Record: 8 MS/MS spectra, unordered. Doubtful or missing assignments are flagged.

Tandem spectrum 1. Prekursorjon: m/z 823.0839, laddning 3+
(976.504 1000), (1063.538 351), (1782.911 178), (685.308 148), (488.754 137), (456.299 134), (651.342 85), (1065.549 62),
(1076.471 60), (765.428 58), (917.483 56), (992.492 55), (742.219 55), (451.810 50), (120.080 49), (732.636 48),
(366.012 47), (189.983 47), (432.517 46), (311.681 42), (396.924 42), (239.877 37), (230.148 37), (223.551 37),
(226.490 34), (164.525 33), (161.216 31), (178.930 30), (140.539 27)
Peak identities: 651.342 y5+, 976.504 y8+ +PDI, 488.754 y8++, 1063.538 y9+ +S, 1782.911 y16+, 685.308 b6+, 992.492 b9+ +PPI, 120.080 Imm-F
Candidate sequences:
* IVQDDNPPIPDSLSPDITDFLR: 60%

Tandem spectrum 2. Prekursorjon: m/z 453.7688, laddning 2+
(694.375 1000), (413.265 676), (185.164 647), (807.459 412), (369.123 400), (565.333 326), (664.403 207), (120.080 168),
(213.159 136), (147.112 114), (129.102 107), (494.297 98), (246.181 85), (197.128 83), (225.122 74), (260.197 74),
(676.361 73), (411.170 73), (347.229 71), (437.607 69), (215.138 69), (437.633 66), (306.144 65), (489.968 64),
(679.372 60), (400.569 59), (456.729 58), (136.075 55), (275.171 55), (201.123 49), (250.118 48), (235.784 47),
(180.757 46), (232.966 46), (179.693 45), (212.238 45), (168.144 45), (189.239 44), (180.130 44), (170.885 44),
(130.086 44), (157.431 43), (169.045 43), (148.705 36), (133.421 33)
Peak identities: 147.112 y1+ +K, 260.197 y2+ +L, 347.229 y3+ +S, 494.297 y4+ +F, 565.333 y5+ +A, 694.375 y6+ +E, 807.459 y7+ +L, 213.159 b2+ +VL, 129.102 y1-H2O+, 130.086 y1-NH3+, 676.361 y6-H2O+, 185.164 a2+, 201.123 int. SL, 306.144 int. AFS, 120.080 Imm-F
Candidate sequences:
* VLEAFSLK: 99%

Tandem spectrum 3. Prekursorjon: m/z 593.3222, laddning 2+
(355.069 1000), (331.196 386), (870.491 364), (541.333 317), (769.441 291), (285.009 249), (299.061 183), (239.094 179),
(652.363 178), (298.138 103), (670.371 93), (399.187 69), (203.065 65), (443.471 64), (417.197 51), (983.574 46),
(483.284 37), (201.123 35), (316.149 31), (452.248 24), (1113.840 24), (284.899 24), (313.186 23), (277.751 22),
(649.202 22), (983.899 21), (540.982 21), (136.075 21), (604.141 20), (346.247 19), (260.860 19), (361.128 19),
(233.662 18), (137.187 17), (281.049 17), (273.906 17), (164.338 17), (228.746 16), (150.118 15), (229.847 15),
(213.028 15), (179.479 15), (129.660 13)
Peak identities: 331.196 y3+ +PSK, 541.333 y5+ +PL, 670.371 y6+ +E, 769.441 y7+ +V, 870.491 y8+ +T, 983.574 y9+ +L, 203.065 b2+ +DS, 316.149 b3+ +L, 417.197 b4+ +T, 313.186 y3-H2O+, 652.363 y6-H2O+, 483.284 y9-H2O++, 298.138 b3-H2O+, 399.187 b4-H2O+, 201.123 int. SL
Candidate sequences:
* DSLTVEPLPSK: 99%

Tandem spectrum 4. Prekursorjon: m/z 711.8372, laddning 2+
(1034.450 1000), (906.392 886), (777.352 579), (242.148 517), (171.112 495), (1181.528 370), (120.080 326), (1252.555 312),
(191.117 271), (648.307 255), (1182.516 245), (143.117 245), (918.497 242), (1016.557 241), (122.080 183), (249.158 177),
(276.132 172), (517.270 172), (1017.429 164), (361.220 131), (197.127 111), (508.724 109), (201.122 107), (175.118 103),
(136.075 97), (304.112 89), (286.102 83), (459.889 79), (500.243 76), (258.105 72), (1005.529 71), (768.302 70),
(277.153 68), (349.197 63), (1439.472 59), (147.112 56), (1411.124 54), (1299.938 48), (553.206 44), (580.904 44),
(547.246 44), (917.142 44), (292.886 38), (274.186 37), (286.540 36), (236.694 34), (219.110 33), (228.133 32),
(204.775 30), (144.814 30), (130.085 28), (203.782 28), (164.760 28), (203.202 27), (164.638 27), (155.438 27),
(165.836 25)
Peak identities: 175.118 y1+ +R, 274.186 y2+ +V, 648.307 y5+ +MEN, 777.352 y6+ +E, 1034.450 y8+ +QE, 1181.528 y9+ +F, 1252.555 y10+ +A, 171.112 b2+ +VA, 242.148 b3+ +A, 517.270 b5+ +FQ, 906.392 b8+ +EEM, 508.724 y8-H2O++, 500.243 b5-NH3+, 1017.429 b9-H2O+, 143.117 a2+, 191.117 int. AF-CO, 219.110 int. AF, 258.105 int. QE, 276.132 int. FQ, 120.080 Imm-F
Candidate sequences:
* VAAFQEEMENVR: 98%

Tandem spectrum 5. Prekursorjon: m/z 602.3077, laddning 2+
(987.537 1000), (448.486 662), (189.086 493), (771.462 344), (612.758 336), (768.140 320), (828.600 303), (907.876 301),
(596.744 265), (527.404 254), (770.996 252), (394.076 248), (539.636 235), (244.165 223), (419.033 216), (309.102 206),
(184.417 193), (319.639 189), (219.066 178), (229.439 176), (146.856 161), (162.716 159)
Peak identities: 244.165 y2+ +PK, 771.462 y7+, 987.537 y9+ +SE, 189.086 a2+
Candidate sequences:
* SESETEILAPK: 90%

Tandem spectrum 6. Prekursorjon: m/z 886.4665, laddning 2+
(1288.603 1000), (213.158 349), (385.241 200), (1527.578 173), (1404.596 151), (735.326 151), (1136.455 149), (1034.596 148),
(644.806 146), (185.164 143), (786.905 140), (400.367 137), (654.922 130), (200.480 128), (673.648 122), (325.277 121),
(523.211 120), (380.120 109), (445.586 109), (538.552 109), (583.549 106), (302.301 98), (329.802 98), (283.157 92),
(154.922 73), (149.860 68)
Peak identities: 735.326 y6+, 1288.603 y12+, 644.806 y12++, 213.158 b2+ +VL, 185.164 a2+
Candidate sequences:
* VLVTAPTNAAVDNMVEK: 60%

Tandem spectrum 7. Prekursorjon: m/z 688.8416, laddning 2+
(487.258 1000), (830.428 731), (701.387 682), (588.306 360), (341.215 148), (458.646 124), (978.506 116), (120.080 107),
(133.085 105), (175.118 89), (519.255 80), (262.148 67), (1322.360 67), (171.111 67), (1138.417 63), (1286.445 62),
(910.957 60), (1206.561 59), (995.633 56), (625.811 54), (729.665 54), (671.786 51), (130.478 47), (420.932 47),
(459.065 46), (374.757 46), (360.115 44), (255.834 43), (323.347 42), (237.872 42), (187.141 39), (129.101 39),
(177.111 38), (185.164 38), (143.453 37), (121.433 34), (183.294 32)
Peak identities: 175.118 y1+ +R, 262.148 y2+ +S, 487.258 y5+ +PGA, 588.306 y6+ +T, 701.387 y7+ +L, 830.428 y8+ +E, 1206.561 y12+, 171.111 b2+ +LG, 120.080 Imm-F
Candidate sequences:
* LGDGGFELTPGASR: 99%

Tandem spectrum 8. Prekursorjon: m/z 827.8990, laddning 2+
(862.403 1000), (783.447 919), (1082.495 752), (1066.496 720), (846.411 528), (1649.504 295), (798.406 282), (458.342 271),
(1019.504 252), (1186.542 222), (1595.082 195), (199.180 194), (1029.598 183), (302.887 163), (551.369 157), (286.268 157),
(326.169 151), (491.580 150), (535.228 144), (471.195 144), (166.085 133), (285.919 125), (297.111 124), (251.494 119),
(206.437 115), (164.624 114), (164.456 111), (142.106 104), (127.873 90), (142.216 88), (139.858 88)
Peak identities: 535.228 y4+, 846.411 y7+ +PLT, 1066.496 y9+ +GY, 1019.504 b9+
Candidate sequences:
* VM[Oxidation]QTLGYPLTMNDR: 80%
* VMQTLGYPLTM[Oxidation]NDR: 5%
Positional isomers that this scan does not fully resolve.

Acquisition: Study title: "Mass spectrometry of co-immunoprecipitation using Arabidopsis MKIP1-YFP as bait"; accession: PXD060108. Sample source (organism): Arabidopsis thaliana. Co-immunoprecipitation with anti-YFP beads coupled to shotgun proteomics was used to identify proteins bound to the plastid protein MKIP1 in Arabidopsis lines expressing MKIP1-YFP, with untransformed wild-type (Col-0) plants as controls. Three independent experiments with multiple replicate plants were analysed separately. Soluble leaf proteins immunoprecipitated with anti-YFP µMACS beads; TCA precipitation, microwave trypsin digestion, optional Phoenix cleanup; nanoAcquity C18 90-min gradient, Q Exactive DDA top12 HCD; MaxQuant. Enzyme used for proteolysis: trypsin. The spectra were recorded on Q Exactive. Fragments with a clear isotope pattern were recalculated as singly charged ions.